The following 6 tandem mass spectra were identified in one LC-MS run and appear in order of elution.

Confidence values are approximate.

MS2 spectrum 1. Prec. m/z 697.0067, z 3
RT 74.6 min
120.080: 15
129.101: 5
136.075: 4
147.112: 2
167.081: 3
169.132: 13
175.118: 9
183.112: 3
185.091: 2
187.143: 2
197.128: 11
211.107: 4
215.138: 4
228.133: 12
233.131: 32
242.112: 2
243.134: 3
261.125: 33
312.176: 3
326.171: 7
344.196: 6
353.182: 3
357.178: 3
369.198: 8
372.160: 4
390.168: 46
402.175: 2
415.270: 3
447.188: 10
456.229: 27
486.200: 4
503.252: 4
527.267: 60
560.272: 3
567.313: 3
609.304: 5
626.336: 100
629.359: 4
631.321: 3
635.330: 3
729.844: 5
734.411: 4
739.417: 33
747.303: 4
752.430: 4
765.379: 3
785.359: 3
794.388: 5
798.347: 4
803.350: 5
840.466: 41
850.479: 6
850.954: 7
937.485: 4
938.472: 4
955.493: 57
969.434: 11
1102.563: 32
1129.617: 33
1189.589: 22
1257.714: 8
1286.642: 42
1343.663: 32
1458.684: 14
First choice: M(+15.99)LELGADGPSFDTIVASGHR 99%
Labelled peaks: 626.336: y6; 527.267: y5; 955.493: y9; 390.168: b3; 1286.642: y12; 840.466: y8; 261.125: b2; 739.417: y7; 1102.563: y10; 233.131: a2; 1343.663: y13; 456.229: y4; 1189.589: y11; 120.080: imm. F; 1458.684: y14; 969.434: b10-H2O; 197.128: b2-CH4SO; 447.188: internal PSFD; 175.118: y1; 369.198: y3; 326.171: b3-CH4SO; 729.844: y14++; 803.350: b8; 609.304: y6-NH3; 938.472: y9-NH3; 937.485: y9-H2O; 215.138: internal TI; 503.252: b4; 372.160: b3-H2O; 567.313: b6-CH4SO; 560.272: b5; 167.081: internal PS-H2O; 312.176: y2; 243.134: internal LE; 357.178: internal LGAD; 187.143: internal TI-CO; 185.091: internal PS; 242.112: internal GPS

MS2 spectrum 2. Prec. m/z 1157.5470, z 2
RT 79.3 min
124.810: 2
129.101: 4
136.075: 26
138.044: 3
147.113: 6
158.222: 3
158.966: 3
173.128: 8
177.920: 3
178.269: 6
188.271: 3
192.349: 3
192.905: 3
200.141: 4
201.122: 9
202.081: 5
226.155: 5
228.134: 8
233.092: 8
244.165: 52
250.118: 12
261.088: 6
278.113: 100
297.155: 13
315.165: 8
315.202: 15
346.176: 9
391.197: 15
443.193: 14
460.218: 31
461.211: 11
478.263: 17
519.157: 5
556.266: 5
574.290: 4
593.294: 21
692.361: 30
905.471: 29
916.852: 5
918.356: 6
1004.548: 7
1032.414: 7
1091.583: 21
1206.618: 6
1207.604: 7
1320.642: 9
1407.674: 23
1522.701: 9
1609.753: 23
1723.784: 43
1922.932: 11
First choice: YNISINSDSNDSVNVVDYAPK 99%
Labelled peaks: 278.113: b2; 244.165: y2; 1723.784: y16; 460.218: b4-H2O; 692.361: y6; 905.471: y8; 136.075: imm. Y; 1407.674: y13; 593.294: y5; 1091.583: y10; 478.263: y4; 391.197: b3; 315.202: y3; 297.155: internal NIS-H2O; 250.118: a2; 1522.701: y14; 1320.642: y12; 201.122: internal IS; 228.134: internal NI; 173.128: internal IS-CO; 315.165: internal NIS; 1004.548: y9; 147.113: y1; 261.088: b2-NH3; 226.155: y2-H2O; 202.081: internal NS; 574.290: b5-NH3; 200.141: internal NI-CO; 129.101: y1-H2O

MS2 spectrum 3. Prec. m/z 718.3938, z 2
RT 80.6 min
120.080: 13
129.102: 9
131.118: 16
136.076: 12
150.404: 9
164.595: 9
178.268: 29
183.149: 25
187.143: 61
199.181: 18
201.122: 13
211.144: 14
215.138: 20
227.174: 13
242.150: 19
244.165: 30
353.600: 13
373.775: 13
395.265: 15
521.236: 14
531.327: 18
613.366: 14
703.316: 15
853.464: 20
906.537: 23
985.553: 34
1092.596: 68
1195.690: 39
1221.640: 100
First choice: TIEADYVLVTVGR 90%
Labelled peaks: 1221.640: y11; 1092.596: y10; 187.143: a2; 906.537: y8; 215.138: b2; 531.327: y5; 201.122: internal VT; 136.076: imm. Y

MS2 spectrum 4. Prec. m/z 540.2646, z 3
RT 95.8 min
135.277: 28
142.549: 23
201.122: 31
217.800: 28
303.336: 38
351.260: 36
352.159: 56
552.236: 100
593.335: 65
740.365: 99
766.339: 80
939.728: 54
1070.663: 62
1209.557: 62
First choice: DHVEAVDIM(+15.99)LDAFK 90%
Labelled peaks: 552.236: b5; 740.365: y6; 766.339: b7; 593.335: y5; 352.159: b3

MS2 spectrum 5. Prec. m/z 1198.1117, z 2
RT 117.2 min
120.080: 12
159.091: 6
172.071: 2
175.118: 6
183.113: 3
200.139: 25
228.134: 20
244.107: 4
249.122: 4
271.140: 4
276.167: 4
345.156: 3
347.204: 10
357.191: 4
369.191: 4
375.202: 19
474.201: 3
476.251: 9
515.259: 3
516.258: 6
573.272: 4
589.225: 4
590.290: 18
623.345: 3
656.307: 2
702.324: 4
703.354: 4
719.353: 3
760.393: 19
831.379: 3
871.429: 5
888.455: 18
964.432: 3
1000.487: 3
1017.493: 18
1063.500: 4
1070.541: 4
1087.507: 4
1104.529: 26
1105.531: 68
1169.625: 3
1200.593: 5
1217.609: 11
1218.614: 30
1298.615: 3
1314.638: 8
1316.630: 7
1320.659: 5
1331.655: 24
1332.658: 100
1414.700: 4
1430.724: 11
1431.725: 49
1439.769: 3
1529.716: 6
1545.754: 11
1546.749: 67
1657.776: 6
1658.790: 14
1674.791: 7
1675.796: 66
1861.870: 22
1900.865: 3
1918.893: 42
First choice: GNVVEITNEGNVVGYNIFEISK 90%
Labelled peaks: 120.080: imm. F; 1545.754: b15; 1070.541: y9; 271.140: b3; 1439.769: y13; 1169.625: y10; 623.345: y5; 172.071: b2
Apparently also in the isolation window: NLFTGWEDVNLSEQGINEATR/2 at m/z 1197.07, with 175.118: y1; 228.134: b2; 276.167: y2; 347.204: y3; 375.202: b3; 476.251: b4; 590.290: y5; 719.353: b6; 760.393: y7; 888.455: y8; 1017.493: y9; 1104.529: y10; 1217.609: y11; 1331.655: y12; 1430.724: y13; 1674.791: y15

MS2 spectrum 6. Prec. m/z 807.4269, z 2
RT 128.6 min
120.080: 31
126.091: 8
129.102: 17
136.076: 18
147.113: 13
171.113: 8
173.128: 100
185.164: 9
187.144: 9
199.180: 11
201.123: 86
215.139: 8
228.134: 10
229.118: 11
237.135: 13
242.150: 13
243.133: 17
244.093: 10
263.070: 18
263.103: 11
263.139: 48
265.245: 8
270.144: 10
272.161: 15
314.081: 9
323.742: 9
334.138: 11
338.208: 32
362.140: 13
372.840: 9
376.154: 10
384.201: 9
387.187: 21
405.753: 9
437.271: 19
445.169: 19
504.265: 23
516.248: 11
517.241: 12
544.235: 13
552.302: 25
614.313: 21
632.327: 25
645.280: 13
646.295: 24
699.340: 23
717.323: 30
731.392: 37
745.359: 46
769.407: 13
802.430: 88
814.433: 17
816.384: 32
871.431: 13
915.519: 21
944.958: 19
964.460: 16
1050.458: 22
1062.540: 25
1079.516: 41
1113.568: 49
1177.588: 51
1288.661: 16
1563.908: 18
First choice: (-17.03)-QLLVDM(+15.99)IAVQDLEK 99%
Labelled peaks: 802.430: y7; 1177.588: y10; 731.392: y6; 338.208: b3; 1062.540: y9; 632.327: y5; 552.302: b5; 504.265: y4; 699.340: b6; 614.313: y5-H2O; 915.519: y8; 437.271: b4; 129.102: y1-H2O; 362.140: internal VDM(+15.99); 147.113: y1; 376.154: internal DM(+15.99)I

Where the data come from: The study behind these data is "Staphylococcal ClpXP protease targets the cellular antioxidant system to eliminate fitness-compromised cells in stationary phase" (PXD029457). Sample source (organism): Staphylococcus aureus. The digest was prepared with trypsin. The data come from Orbitrap Fusion Lumos.